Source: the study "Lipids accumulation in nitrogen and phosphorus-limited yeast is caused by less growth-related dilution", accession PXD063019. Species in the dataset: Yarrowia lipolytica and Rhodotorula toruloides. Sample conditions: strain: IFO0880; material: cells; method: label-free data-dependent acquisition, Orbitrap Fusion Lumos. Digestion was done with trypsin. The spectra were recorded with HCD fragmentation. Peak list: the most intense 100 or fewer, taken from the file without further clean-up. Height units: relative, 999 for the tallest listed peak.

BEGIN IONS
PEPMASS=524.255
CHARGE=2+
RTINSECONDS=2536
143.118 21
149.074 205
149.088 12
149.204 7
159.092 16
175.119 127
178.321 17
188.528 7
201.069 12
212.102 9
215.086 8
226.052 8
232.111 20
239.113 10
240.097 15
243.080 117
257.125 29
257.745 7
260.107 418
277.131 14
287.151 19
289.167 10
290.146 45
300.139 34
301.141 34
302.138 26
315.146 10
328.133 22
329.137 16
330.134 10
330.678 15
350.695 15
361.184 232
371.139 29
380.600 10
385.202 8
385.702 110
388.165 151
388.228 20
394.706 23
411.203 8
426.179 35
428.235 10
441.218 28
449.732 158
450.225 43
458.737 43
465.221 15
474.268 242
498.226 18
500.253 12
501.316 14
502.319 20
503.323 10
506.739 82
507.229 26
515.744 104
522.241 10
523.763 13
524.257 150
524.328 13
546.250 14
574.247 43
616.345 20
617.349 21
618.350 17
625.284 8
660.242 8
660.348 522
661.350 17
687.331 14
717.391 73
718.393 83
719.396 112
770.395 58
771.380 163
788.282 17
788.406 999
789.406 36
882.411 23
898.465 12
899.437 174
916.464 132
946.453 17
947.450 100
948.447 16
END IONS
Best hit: MQQWLADR, 0.99
Share of listed intensity explained: 75%
Backbone bonds with an ion: 7 of 7
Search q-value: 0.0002
Ion assignments: {"788.406": "y6", "660.348": "y5", "260.107": "b2", "474.268": "y4", "361.184": "y3", "899.437": "y7-NH3", "771.380": "y6-NH3", "449.732": "y7-H2O^2", "388.165": "b3", "524.257": "parent^2", "916.464": "y7", "175.119": "y1", "243.080": "b2-NH3", "385.702": "y6-H2O^2", "515.744": "parent-NH3^2", "770.395": "y6-H2O", "290.146": "y2", "458.737": "y7^2", "450.225": "y7-NH3^2", "574.247": "b4", "789.406": "y6 isotope", "257.125": "QQ internal", "371.139": "b3-NH3", "394.706": "y6^2", "232.111": "a2", "287.151": "QW-CO internal", "661.350": "y5 isotope", "159.092": "Imm-W", "330.678": "y5^2", "546.250": "a4", "687.331": "b5", "315.146": "QW internal"}
Another precursor seems to contribute: VC[Nethylmaleimide]TDLVNR, charge 2, m/z 522.76; its peaks: b2 328.133, y3 388.228, y4 501.316, y5 616.345, y6 717.391